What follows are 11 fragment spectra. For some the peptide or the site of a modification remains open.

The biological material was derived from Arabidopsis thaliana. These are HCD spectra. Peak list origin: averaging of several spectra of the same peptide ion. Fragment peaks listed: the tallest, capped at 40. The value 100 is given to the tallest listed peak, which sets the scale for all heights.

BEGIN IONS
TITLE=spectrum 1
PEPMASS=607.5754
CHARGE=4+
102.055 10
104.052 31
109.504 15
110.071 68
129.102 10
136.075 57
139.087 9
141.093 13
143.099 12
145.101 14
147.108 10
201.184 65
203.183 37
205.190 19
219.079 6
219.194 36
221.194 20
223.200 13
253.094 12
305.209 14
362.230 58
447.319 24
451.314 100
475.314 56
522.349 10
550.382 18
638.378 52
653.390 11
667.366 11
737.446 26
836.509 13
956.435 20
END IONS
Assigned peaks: 451.314 y1, 550.382 y2, 362.230 b1, 475.314 b2, 638.378 b3, 737.446 b4, 836.509 b5, 447.319 a2, 253.094 int. DH, 102.055 imm. E, 104.052 imm. M, 110.071 imm. H, 136.075 imm. Y, 305.209 cleaved tag
Match: (+304.21)-GIYVVTADHGNAEDMVK(+304.21) (confidence 90%)
Formula: C92[13C]14H171N27[15N]2O33S
Share of listed intensity explained: 62%

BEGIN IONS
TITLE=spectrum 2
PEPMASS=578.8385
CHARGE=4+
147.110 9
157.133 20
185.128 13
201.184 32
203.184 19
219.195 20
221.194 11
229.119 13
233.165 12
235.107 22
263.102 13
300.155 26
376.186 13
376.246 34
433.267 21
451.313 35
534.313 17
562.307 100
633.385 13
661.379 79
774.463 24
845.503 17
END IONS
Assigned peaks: 451.313 y1, 376.246 b1, 433.267 b2, 562.307 b3, 661.379 b4, 774.463 b5, 845.503 b6, 534.313 a3, 633.385 a4, 157.133 int. IA-CO, 185.128 int. IA, 229.119 int. EV, 235.107 int. DF-CO, 263.102 int. DF, 300.155 int. ALD, 376.186 int. LDF
Match: (+304.21)-AGEVIALDFIESAIQK(+304.21) (confidence 90%)
Formula: C91[13C]14H174N24[15N]2O31
Share of listed intensity explained: 82%
From protein: Phosphoethanolamine N-methyltransferase 2 (NMT2, Q944H0)
Species: Arabidopsis thaliana

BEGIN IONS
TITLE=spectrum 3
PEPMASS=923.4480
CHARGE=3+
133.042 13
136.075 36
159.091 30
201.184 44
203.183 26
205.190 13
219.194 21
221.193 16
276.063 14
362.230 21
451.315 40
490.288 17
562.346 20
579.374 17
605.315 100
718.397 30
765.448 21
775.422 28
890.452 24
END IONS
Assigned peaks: 451.315 y1, 579.374 y2, 765.448 y3, 362.230 b1, 490.288 b3, 605.315 b4, 718.397 b5, 775.422 b6, 890.452 b7, 562.346 y2-NH3, 276.063 int. C(+57.02)D, 133.042 imm. C(cam), 136.075 imm. Y, 159.091 imm. W
Match: (+304.21)-GGADLGN(+0.98)GDTTC(+57.02)DSYTLWQK(+304.21) (confidence 90%)
Formula: C104[13C]14H182N30[15N]2O42S
Share of listed intensity explained: 77%
From protein: Myrosinase 1 (TGG1, P37702)
Species: Arabidopsis thaliana

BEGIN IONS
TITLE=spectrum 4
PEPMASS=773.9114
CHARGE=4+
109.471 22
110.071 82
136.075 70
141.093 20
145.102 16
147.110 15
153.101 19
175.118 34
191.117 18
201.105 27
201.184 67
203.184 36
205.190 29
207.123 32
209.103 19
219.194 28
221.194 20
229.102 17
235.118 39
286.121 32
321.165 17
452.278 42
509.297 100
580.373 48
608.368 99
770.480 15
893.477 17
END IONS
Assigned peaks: 175.118 y1, 770.480 y3, 452.278 b1, 509.297 b2, 608.368 b3, 893.477 b6, 580.373 a3, 201.105 int. PM-CO, 207.123 int. PH-CO, 209.103 int. HA, 229.102 int. PM, 235.118 int. PH, 286.121 int. PMG, 110.071 imm. H, 136.075 imm. Y
Match: (+304.21)-FGVPMGYGGPHAAFLATSQEYK(+304.21)R (confidence 90%)
Formula: C128[13C]14H214N36[15N]2O37S
Share of listed intensity explained: 69%

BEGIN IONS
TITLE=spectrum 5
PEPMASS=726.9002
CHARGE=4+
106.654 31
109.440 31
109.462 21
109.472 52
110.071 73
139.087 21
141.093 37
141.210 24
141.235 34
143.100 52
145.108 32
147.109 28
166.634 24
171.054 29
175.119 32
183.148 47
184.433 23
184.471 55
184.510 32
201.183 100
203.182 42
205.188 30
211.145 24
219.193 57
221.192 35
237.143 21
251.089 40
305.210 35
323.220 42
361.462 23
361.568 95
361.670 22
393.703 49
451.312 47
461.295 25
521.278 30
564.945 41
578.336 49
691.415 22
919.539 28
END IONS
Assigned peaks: 451.312 y1, 578.336 b3, 691.415 b4, 919.539 b6, 305.210 cleaved tag
Match: (+304.21)-SSVLIDIK(+304.21)PWDDETDMK(+304.21) (confidence 90%)
Formula: C108[13C]21H210N29[15N]3O40S
Share of listed intensity explained: 12%
From protein: Elongation factor 1-delta 1 (At1g30230, P48006)
Species: Arabidopsis thaliana

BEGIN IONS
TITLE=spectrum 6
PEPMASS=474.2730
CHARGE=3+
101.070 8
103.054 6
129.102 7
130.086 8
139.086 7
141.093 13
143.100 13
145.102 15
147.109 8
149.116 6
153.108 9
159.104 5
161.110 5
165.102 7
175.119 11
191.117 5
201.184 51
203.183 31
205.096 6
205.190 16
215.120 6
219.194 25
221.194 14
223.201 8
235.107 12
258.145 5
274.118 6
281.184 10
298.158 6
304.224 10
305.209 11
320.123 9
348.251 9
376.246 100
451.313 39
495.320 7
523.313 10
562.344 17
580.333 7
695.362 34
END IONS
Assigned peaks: 451.313 y1, 376.246 b1, 523.313 b2, 580.333 b3, 695.362 b4, 348.251 a1, 495.320 a2, 320.123 int. FGD, 101.070 imm. Q, 305.209 cleaved tag
Match: (+304.21)-AFGDFQK(+304.21) (confidence 65%) / (+304.21)-AFGN(+0.98)FQK(+304.21) (confidence 20%)

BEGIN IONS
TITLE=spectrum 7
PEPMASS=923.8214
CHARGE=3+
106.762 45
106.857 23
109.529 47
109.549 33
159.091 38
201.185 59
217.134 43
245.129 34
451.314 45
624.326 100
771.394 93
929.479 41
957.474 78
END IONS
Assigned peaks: 451.314 y1, 624.326 b3, 771.394 b4, 957.474 b5, 929.479 a5, 217.134 int. PF-CO, 245.129 int. PF, 159.091 imm. W
Match: (+304.21)-FGDFWPFIASNFLNETQK(+304.21) (confidence 60%)

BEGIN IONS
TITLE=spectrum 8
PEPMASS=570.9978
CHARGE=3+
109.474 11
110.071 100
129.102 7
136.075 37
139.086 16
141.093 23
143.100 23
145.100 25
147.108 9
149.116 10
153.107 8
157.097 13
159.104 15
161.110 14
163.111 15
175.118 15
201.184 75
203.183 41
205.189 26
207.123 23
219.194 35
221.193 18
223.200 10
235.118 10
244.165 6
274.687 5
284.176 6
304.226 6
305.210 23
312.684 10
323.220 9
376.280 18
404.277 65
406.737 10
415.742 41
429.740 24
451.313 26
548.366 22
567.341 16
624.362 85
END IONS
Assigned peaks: 451.313 y1, 548.366 y2, 274.687 y2^2, 404.277 b1, 567.341 b2, 624.362 b3, 429.740 b5^2, 376.280 a1, 207.123 int. PH-CO, 235.118 int. PH, 110.071 imm. H, 136.075 imm. Y, 305.210 cleaved tag
Match: (+304.21)-VYGPHFASPK(+304.21) (confidence 99%)
Formula: C67[13C]14H123N19[15N]2O19
Share of listed intensity explained: 48%
From protein: Glutathione S-transferase F9 (GSTF9, O80852)
Species: Arabidopsis thaliana

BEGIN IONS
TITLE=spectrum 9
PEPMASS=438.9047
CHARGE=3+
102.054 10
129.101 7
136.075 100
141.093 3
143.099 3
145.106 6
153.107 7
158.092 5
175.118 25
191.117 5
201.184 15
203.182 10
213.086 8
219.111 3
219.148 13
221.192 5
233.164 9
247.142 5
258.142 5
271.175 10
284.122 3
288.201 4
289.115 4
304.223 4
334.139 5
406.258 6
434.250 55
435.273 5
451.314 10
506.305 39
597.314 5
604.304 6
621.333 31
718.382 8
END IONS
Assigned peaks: 175.118 y1, 288.201 y2, 435.273 y3, 506.305 y4, 621.333 y5, 718.382 y6, 434.250 b1, 597.314 b2, 158.092 y1-NH3, 271.175 y2-NH3, 604.304 y5-NH3, 406.258 a1, 191.117 int. AF-CO, 213.086 int. PN(+0.98), 219.111 int. AF, 284.122 int. PN(+0.98)A, 334.139 int. N(+0.98)AF, 102.054 imm. E, 136.075 imm. Y
Match: (+304.21)-EYPN(+0.98)AFIR (confidence 99%)
Formula: C54[13C]7H91N14[15N]O17
Share of listed intensity explained: 76%
From protein: Ribulose bisphosphate carboxylase small subunit 1A, chloroplastic (RBCS-1A, P10795)
Species: Arabidopsis thaliana

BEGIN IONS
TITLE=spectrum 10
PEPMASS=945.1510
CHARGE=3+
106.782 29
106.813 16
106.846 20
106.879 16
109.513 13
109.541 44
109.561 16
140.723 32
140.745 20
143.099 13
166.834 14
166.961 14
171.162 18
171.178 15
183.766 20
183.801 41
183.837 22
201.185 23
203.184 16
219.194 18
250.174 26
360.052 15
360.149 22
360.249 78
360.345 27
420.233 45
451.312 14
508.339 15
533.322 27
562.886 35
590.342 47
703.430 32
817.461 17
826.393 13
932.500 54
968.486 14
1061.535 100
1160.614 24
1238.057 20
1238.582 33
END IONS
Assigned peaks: 451.312 y1, 508.339 y2, 420.233 b1, 533.322 b2, 590.342 b3, 703.430 b4, 817.461 b5, 932.500 b6, 1061.535 b7, 1160.614 b8
Match: (+304.21)-DLGINDEVMLLSDGN(+0.98)GEFTGK(+304.21) (confidence 99%)
Formula: C108[13C]14H197N29[15N]2O43S
Share of listed intensity explained: 35%
From protein: Peroxiredoxin-2E, chloroplastic (PRXIIE, Q949U7)
Species: Arabidopsis thaliana

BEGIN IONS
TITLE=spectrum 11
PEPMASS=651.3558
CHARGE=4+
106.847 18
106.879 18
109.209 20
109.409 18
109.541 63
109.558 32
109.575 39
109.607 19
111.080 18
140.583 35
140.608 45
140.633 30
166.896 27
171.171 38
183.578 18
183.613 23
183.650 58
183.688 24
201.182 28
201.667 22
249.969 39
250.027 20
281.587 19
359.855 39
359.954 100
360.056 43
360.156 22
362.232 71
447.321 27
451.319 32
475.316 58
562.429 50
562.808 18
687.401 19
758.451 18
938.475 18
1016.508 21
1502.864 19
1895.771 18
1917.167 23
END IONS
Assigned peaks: 451.319 y1, 362.232 b1, 475.316 b2, 687.401 b4, 758.451 b5, 1016.508 b7, 447.321 a2
Match: (+304.21)-GIPDAEEFFLQLPENFK(+304.21) (confidence 90%)
Formula: C108[13C]14H184N26[15N]2O34
Share of listed intensity explained: 19%
From protein: Pentatricopeptide repeat-containing protein At1g02150 (At1g02150, Q8LPS6)
Species: Arabidopsis thaliana